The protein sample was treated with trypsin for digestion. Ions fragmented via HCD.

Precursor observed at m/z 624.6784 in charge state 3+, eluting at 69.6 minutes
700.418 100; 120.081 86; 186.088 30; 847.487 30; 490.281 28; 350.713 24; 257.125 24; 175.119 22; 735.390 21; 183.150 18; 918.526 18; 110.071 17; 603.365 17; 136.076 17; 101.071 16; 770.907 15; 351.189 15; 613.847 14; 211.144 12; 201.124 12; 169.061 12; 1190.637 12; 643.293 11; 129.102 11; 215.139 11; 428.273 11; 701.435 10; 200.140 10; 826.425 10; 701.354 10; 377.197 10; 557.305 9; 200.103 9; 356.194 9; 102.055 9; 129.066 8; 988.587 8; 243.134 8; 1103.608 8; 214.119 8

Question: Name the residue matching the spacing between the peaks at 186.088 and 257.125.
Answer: The two peaks differ by 71.037; this matches alanine (A), residue mass 71.037.

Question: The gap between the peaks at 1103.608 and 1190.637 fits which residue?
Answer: Gap 87.029: serine (S), residue mass 87.032.

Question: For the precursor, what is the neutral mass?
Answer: It comes to 1871.013 Da, via (m/z − 1.00728) × 3.

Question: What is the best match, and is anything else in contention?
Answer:
  GQAVVNISNAAFPILMAR	99%

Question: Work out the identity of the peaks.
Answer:
101.071	immonium Q
120.081	immonium F
169.061	b2-NH3
175.119	y1
183.150	PI-CO internal
186.088	b2
200.103	QA internal
201.124	IS internal
211.144	PI internal
214.119	VN internal
257.125	b3
350.713	y6 2+
356.194	b4
377.197	y3
490.281	y4
603.365	y5
700.418	y6
847.487	y7
918.526	y8
1103.608	y10
1190.637	y11

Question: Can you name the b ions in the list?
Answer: b2, b3 and b4.

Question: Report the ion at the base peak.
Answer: m/z 700.418 corresponds to y6, i.e. the last 6 residues (PILMAR), charge 1+.

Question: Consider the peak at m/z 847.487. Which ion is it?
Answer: The ion y7 gives the peak at m/z 847.487; it corresponds to the last 7 residues (FPILMAR), charge 1+.

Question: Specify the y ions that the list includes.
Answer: y1, y3, y4, y5, y6, y7, y8, y10 and y11.